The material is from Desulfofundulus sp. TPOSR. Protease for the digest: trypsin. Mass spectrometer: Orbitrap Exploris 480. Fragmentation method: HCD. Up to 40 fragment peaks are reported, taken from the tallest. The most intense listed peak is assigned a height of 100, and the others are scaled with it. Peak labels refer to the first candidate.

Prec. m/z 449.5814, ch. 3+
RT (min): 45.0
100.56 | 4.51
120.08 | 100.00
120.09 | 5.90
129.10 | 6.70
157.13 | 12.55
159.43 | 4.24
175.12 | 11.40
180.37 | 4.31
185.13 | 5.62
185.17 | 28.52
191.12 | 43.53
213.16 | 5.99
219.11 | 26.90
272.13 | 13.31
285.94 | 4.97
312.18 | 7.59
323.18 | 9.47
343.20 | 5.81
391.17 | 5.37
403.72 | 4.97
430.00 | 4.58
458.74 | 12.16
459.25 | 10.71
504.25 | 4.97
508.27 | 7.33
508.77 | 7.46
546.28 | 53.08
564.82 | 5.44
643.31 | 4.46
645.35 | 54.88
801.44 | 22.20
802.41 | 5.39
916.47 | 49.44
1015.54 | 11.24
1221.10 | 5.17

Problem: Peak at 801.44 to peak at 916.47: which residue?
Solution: Measured gap 115.03 versus residue mass 115.03: a match to aspartate (D).

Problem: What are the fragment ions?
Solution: y1 +R = 175.12, y2 +H = 312.18, y3 +F = 459.25, y4 +S = 546.28, y5 +V = 645.35, y5^2+ = 323.18, y7 +GV = 801.44, y8 +D = 916.47, y8^2+ = 458.74, y9 +V = 1015.54, y9^2+ = 508.27, y10^2+ +L = 564.82, b2 +FA = 219.11, a2 = 191.12, internal AL-28 = 157.13, internal AL = 185.13, internal LV-28 = 185.17, internal LV = 213.16, internal VDG = 272.13, internal GVVS = 343.20, immonium F = 120.08, y9^2+ M+1 = 508.77

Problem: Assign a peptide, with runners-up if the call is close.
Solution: FALVDGVVSFHR, confident, 99%